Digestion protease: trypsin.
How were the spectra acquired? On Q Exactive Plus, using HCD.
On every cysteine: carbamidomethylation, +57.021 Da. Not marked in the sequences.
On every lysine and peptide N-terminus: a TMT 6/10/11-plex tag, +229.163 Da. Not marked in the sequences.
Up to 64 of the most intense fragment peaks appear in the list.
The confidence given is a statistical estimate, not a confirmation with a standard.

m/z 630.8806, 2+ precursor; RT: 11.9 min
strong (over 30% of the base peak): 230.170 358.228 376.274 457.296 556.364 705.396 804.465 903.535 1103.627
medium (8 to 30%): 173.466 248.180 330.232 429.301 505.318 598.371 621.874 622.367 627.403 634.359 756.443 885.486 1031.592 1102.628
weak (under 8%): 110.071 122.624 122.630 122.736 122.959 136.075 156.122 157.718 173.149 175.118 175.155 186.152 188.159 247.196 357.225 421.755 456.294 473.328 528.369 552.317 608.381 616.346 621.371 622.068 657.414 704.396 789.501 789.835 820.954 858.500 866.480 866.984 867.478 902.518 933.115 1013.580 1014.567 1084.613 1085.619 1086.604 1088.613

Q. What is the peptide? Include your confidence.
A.
  QVVAEEK 0.99

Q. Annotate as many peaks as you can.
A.
* 230.17 = tag ion
* 330.23 = a1
* 358.23 = b1
* 376.27 = y1
* 429.30 = a2
* 457.30 = b2
* 505.32 = y2
* 528.37 = a3
* 556.36 = b3
* 616.35 = y3-H2O
* 621.87 = parent-H2O 2+
* 622.37 = parent-NH3 2+
* 627.40 = b4
* 634.36 = y3
* 705.40 = y4
* 756.44 = b5
* 804.47 = y5
* 867.48 = b6-H2O
* 885.49 = b6
* 903.54 = y6

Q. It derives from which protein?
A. Cytochrome b-c1 complex subunit 7 (CTHT_0063540, G0SEF3, Chaetomium thermophilum), residues 106 to 112.